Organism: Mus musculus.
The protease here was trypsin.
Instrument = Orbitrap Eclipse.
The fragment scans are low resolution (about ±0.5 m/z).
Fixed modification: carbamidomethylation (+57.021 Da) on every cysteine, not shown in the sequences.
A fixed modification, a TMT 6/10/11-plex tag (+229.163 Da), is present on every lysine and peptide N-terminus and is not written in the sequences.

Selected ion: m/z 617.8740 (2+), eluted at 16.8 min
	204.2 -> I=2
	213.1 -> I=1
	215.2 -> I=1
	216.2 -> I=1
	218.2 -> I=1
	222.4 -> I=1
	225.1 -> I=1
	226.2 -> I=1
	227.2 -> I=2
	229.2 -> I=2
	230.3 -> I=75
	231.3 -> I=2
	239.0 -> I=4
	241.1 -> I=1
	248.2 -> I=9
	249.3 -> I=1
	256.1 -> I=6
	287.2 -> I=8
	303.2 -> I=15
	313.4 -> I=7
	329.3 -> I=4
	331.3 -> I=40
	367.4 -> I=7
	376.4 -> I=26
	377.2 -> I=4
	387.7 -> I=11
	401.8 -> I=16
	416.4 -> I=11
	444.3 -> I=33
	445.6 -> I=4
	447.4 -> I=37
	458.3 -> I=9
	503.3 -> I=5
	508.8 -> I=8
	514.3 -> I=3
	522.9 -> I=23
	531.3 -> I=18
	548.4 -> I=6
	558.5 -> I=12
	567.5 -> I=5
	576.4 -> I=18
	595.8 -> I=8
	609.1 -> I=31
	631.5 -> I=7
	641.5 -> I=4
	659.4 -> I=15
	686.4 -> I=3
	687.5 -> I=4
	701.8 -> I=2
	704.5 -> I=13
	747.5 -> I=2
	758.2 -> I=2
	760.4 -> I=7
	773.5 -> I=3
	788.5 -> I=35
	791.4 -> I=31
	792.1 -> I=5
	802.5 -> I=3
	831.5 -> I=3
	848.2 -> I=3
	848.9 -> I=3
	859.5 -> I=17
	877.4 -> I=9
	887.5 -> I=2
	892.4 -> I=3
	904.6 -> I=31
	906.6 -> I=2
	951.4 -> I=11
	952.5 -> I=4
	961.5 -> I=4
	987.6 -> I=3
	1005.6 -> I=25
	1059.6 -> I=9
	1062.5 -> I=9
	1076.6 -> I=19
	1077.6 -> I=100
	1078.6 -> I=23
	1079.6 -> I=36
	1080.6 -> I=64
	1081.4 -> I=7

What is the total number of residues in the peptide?
Residue count: 7.

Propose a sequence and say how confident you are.
TLSQEAK (prob. 0.99)

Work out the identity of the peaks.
{"y1": 376.4, "y2": 447.4, "y3": 576.4, "y4": 704.5, "y5": 791.4, "y6": 904.6, "b1": 331.3, "b2": 444.3, "b3": 531.3, "b4": 659.4, "b5": 788.5, "b6": 859.5, "y3-H2O": 558.5, "y4-H2O": 686.4, "y4-NH3": 687.5, "y5-H2O": 773.5, "y6-NH3": 887.5, "b4-H2O": 641.5, "a1": 303.2, "a2": 416.4, "a3": 503.3, "a6": 831.5, "parent-H2O 2+": 609.1, "y1 13C": 377.2}

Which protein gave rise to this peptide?
Collagen alpha-4(VI) chain (Col6a4, A2AX52), residues 2121 to 2127.

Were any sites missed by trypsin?
No.